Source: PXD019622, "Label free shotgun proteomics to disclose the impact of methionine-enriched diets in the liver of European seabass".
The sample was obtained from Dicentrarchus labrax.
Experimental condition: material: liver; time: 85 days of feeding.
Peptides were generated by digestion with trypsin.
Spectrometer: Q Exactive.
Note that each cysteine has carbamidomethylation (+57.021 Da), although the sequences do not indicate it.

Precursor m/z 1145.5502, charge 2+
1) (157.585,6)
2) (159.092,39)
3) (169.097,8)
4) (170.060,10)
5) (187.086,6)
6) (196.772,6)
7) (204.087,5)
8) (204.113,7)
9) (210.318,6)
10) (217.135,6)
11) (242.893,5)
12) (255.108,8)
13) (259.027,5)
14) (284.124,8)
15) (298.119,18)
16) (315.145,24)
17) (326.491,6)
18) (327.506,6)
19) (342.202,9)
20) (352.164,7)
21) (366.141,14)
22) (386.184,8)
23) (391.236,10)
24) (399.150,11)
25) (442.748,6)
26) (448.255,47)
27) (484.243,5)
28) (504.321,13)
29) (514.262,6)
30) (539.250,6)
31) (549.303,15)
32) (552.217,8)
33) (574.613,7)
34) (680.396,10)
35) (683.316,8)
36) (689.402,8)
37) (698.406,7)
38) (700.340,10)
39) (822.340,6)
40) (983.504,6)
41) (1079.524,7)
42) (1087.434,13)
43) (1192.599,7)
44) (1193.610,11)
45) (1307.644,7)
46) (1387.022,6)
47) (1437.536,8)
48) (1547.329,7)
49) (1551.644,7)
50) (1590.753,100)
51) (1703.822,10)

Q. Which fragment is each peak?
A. 391.236 = y3 | 504.321 = y4 | 689.402 = y6 | 1079.524 = y9 | 1192.599 = y10 | 1307.644 = y11 | 1590.753 = y14 | 1703.822 = y15 | 315.145 = b2 | 386.184 = b3 | 700.340 = b6 | 298.119 = b2-NH3 | 683.316 = b6-NH3 | 169.097 = internal PA | 284.124 = internal PAD | 399.150 = internal PADD | 159.092 = W immonium

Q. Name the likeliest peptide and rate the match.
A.
* WQANSLPADDLCTENAIMLK - confident